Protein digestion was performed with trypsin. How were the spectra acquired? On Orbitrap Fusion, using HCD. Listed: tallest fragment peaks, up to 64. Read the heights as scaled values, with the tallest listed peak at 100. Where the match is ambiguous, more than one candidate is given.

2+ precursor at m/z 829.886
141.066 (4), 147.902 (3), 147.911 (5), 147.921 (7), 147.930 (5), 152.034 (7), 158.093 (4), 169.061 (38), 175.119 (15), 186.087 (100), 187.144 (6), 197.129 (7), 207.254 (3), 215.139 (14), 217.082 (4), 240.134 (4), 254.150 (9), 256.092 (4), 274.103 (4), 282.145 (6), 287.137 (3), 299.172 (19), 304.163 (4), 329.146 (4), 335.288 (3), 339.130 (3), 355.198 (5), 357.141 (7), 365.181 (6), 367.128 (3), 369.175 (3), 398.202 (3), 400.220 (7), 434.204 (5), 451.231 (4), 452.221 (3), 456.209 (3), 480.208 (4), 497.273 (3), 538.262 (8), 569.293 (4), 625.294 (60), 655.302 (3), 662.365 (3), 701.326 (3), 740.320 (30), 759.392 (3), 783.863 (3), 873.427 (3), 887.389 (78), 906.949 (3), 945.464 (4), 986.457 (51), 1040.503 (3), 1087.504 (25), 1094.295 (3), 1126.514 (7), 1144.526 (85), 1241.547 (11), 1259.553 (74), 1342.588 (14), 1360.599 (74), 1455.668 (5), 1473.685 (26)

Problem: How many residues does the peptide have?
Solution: Peptide length = 15 residues.

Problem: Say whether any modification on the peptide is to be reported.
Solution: No, nothing to report.

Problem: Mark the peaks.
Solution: 175.119 y1, 304.163 y2, 451.231 y3, 538.262 y4, 625.294 y5, 740.320 y6, 887.389 y7, 986.457 y8, 1087.504 y9, 1144.526 y10, 1259.553 y11, 1360.599 y12, 1473.685 y13, 186.087 b2, 299.172 b3, 400.220 b4, 287.137 y2-17, 434.204 y3-17, 1126.514 y10-18, 1241.547 y11-18, 1342.588 y12-18, 1455.668 y13-18, 169.061 b2-17, 282.145 b3-17, 655.302 b7-18, 158.093 a2, 187.144 internal LT-28, 197.129 internal LT-18, 215.139 internal LT, 217.082 internal TD, 256.092 internal TDG-18, 274.103 internal TDG

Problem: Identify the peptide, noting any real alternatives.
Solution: GQLTDGTVFDSSFER (very strong, 99%)